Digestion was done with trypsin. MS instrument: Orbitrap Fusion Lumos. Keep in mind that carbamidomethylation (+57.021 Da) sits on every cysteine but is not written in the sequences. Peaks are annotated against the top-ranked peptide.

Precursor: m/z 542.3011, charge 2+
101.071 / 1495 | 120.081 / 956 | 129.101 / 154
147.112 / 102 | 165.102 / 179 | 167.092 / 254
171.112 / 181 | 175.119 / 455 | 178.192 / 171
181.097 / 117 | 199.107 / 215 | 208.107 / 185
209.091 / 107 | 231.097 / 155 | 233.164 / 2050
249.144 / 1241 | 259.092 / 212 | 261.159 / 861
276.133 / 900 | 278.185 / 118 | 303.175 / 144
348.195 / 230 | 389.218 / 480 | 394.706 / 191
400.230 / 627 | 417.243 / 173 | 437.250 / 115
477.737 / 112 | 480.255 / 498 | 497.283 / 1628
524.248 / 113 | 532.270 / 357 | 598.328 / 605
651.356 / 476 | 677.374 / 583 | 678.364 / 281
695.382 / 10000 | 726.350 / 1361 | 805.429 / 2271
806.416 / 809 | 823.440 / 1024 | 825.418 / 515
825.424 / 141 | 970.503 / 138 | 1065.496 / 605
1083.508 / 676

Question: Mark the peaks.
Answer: 101.071 Q immonium, 120.081 F immonium, 171.112 PT-CO internal, 175.119 y1, 181.097 PT-H2O internal, 199.107 PT internal, 233.164 a2, 249.144 y5^2+, 261.159 b2, 276.133 FQ internal, 303.175 y3, 348.195 y7^2+, 389.218 b3, 400.230 y4, 480.255 y5-NH3, 497.283 y5, 598.328 y6, 677.374 y7-H2O, 695.382 y7, 805.429 y8-H2O, 806.416 y8-NH3, 823.440 y8, 970.503 y9

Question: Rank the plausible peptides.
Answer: IFQPTPPGAR
Posterior probability: 99%

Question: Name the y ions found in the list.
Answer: y1, y3, y4, y5, y6, y7, y8 and y9.

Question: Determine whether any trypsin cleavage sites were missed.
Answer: No.

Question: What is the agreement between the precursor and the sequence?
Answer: Compared with the calculated m/z (542.3009), the error amounts to +0.3 ppm.